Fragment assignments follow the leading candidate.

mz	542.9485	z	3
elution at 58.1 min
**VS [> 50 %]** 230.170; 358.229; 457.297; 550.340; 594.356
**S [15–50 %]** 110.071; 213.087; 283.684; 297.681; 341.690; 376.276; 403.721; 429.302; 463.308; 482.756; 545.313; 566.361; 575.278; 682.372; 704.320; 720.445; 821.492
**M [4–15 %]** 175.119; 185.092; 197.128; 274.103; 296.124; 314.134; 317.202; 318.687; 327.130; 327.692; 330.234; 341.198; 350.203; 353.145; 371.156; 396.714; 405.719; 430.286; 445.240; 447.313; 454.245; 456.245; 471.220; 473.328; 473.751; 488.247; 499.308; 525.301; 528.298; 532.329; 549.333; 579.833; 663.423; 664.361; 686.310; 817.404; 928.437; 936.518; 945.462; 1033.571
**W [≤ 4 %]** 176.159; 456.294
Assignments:
* 175.119 = y1+ +R
* 488.247 = y4+ +PSE
* 575.278 = y5+ +S
* 704.320 = y6+ +E
* 817.404 = y7+ +I
* 945.462 = y8+ +Q
* 317.202 = b1+ +(tmt)-S
* 430.286 = b2+ +I
* 545.313 = b3+ +N(deam)
* 682.372 = b4+ +H
* 341.690 = b4++
* 405.719 = b5++ +Q
* 471.220 = y4-NH3+
* 686.310 = y6-H2O+
* 928.437 = y8-NH3+
* 664.361 = b4-H2O+
* 396.714 = b5-H2O++
* 296.124 = int(ESP-H2O)
* 314.134 = int(ESP)
* 110.071 = imm(H)
* 230.170 = whole tag
Leading candidate: (tmt)-SIN(deam)HQIESPSER 0.99
Mods: a TMT 6/10/11-plex tag on the N-terminus and deamidation on N3
Calculated monoisotopic mass: 1625.8212 Da
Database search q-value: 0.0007
Order taken from the database: P9-E11

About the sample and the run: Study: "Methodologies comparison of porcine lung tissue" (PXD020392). Sample: Sus scrofa domesticus. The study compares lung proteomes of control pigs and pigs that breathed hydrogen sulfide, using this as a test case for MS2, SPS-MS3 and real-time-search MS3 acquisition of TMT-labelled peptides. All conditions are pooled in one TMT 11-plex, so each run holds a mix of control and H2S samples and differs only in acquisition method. Sample details: material: lung tissue; tmt mix: control and hydrogen sulfide inhalation lung samples; fraction: fraction 4. For digestion, trypsin was used. Fragmentation by HCD; spectra measured on Orbitrap Fusion Lumos.